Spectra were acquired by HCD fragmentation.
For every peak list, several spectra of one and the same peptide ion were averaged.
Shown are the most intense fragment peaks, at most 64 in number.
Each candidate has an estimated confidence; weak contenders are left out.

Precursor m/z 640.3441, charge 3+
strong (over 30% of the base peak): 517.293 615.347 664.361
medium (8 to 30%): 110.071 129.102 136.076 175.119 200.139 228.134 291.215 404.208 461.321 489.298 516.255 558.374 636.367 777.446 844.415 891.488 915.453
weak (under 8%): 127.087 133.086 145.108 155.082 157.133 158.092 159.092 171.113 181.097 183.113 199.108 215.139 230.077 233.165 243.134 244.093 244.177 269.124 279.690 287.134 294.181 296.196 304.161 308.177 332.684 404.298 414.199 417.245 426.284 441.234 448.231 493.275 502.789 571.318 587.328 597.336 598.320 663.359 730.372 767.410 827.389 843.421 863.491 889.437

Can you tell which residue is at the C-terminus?
It is arginine (R).

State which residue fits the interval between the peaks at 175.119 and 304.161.
The difference is 129.042, which corresponds to glutamate (E), residue mass 129.043.

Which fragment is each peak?
145.11 [whole tag], 158.09 [y1-17], 171.11 [int. PT-28], 175.12 [y1], 181.10 [int. PT-18], 199.11 [int. PT], 200.14 [int. LN-28], 215.14 [int. TI], 228.13 [int. LN], 230.08 [int. ND], 243.13 [int. IE], 244.18 [b1], 287.13 [y2-17], 304.16 [y2], 308.18 [y5^2], 404.21 [b2], 414.20 [y7-17^2], 417.25 [y3], 441.23 [int. PTIE], 489.30 [a3], 517.29 [b3], 597.34 [y5-18], 598.32 [y5-17], 615.35 [y5], 636.37 [a4], 664.36 [b4], 730.37 [y6], 777.45 [b5], 827.39 [y7-17], 844.42 [y7], 863.49 [a6], 891.49 [b6], 915.45 [y8]

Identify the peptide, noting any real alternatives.
(itraq4)-VC(cam)LFLNLANDPTIER
Posterior probability: 99%
Alternative assignments: -